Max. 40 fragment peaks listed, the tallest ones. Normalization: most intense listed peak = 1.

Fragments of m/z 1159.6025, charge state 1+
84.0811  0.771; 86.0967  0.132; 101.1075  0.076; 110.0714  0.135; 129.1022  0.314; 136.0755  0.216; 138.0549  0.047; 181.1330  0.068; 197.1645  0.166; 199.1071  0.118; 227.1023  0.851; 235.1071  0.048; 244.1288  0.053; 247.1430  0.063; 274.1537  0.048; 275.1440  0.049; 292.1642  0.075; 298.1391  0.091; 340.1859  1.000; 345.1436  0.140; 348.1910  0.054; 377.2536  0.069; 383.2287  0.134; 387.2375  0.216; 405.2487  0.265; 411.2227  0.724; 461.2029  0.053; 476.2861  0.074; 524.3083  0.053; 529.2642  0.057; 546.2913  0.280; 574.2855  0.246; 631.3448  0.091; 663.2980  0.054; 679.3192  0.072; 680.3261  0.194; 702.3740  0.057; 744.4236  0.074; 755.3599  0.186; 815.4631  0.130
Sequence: KYIPELAYY (very strong, 99%)
Modifications: none | Chemical formula: C58H82N10O15 | Mass error: -0.8 ppm | Intensity explained: 57% | Bonds covered: 5 of 8 | Protein: Condensin-2 complex subunit D3 (NCAPD3, P42695) | Position in protein: 271-279 | Stretches of unproven order: K1-Y2, P4-E5
Assignments:
340.19: internal IPE
84.08: imm(K-NH3)
411.22: internal PELA
405.25: b3
574.29: internal PELAY
136.08: imm(Y)
755.36: y6
345.14: y2
86.10: imm(L/I)
815.46: b7
631.34: b5
101.11: a1
292.16: b2
744.42: b6
377.25: a3
529.26: y4
348.19: internal LAY

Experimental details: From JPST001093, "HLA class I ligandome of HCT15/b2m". The sample was obtained from Homo sapiens. Immunopeptidomics study profiling the HLA class I ligandome (peptides presented by HLA class I) of the colorectal cancer cell line HCT15 carrying beta-2-microglobulin (HCT15/b2m). HLA class I complexes were immunoprecipitated with the W6/32 antibody and the eluted peptides analysed by LC-MS/MS; a single run is deposited. HLA class I complexes immunoprecipitated from cells with W6/32 antibody; bound peptides eluted and analysed by LC-MS/MS on a Q Exactive. Digestion protocol: none (no protease). Source instrument: Q Exactive.